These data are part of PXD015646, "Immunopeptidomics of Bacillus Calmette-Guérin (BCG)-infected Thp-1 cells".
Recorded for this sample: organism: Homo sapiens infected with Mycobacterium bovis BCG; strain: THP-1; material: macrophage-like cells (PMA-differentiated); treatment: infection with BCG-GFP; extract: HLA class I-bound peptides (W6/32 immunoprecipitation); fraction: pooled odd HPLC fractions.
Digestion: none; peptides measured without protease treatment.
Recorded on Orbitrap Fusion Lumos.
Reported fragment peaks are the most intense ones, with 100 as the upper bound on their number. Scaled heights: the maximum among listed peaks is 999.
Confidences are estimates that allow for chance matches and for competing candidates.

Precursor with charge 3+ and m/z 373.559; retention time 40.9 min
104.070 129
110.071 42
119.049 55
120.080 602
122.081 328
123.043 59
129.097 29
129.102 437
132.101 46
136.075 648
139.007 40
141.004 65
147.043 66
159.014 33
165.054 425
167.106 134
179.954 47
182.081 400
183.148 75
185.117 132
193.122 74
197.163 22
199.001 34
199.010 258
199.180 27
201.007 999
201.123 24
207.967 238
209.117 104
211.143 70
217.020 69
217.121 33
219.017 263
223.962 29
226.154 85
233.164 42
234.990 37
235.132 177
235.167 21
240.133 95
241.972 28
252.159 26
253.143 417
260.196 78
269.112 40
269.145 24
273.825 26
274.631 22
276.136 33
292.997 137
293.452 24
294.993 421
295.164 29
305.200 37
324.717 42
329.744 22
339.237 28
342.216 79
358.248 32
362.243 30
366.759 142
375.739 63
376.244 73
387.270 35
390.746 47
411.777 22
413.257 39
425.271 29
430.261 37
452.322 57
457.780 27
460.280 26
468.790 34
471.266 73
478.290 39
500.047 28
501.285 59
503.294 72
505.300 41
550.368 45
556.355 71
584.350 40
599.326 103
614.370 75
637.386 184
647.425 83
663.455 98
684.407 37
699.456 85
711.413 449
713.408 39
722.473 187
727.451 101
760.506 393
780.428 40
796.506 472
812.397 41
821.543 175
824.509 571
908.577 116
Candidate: LPKM[Oxidation]KPLLY
Posterior probability: 0.99
Other possibilities: none in contention
Mods: oxidation on M4 | Elemental formula: C54H91N11O12S | Calculated monoisotopic mass: 1117.6569 Da | Cleavages seen: 7 of 8 | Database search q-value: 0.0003 | From protein: Beta-galactosidase (GLB1, P16278) | Location: 166-174 | Order not shown by the fragments: M4-K5
Peak assignments:
136.08 → imm(Y)
182.08 → y1
183.15 → a2
211.14 → b2
295.16 → y2
339.24 → b3
452.32 → int(KPLL)
501.29 → int(PKM[Oxidation]K)
503.29 → y8^2+
505.30 → y4
550.37 → b5-64
614.37 → b5
647.43 → b6-64
711.41 → b6
760.51 → b7-64
780.43 → y6
796.51 → a7
824.51 → b7